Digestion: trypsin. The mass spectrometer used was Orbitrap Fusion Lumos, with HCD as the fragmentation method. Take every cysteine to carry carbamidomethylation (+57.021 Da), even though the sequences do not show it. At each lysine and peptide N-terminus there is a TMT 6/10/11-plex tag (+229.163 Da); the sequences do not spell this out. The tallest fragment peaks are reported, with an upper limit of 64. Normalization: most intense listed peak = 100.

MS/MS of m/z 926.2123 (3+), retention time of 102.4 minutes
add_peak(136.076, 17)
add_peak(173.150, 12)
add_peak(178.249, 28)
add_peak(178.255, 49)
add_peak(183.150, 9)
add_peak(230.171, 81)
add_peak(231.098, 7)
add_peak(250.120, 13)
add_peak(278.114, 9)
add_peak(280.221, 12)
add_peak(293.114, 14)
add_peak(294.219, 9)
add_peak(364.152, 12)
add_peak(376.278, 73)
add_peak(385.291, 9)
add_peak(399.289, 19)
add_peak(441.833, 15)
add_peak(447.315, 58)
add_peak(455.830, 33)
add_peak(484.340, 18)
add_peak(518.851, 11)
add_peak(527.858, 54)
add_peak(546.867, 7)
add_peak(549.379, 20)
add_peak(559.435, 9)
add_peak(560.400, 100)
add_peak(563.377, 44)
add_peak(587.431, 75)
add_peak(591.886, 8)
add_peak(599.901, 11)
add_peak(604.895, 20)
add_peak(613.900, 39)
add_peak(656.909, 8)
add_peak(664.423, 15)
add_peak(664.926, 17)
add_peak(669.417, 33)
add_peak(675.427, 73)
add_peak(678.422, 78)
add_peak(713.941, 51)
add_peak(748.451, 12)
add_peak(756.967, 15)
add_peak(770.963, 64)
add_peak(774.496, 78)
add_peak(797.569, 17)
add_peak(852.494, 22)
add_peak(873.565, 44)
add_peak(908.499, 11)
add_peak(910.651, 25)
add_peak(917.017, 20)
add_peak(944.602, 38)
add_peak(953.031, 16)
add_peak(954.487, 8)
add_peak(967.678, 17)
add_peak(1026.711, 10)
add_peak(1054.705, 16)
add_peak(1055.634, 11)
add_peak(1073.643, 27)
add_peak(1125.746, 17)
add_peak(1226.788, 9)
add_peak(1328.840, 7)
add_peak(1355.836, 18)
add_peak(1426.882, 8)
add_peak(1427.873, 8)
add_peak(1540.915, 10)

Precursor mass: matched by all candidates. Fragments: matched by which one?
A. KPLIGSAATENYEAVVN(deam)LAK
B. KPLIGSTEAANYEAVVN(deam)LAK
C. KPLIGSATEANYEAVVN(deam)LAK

C; KPLIGSATEANYEAVVN(deam)LAK.

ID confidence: 99%
Labelled peaks: immonium Y 136.076; whole tag 230.171; TE internal 231.098; NY-CO internal 250.120; NY internal 278.114; YE internal 293.114; b1++ 294.219; YEA internal 364.152; y1 376.278; b3++ 399.289; y2 447.315; b4++ 455.830; b5++ 484.340; b6-H2O++ 518.851; b6++ 527.858; a1 559.435; y3 560.400; b7++ 563.377; b1 587.431; b8-H2O++ 604.895; b8++ 613.900; b9-H2O++ 669.417; y4 675.427; b9++ 678.422; b10++ 713.941; b11++ 770.963; y5 774.496; b3 797.569; b12++ 852.494; y6 873.565; b13-NH3++ 908.499; b4 910.651; b13++ 917.017; y7 944.602; b5 967.678; a6 1026.711; b6 1054.705; y8-H2O 1055.634; y8 1073.643; b7 1125.746; b8 1226.788; b9 1355.836; b10 1426.882; b11 1540.915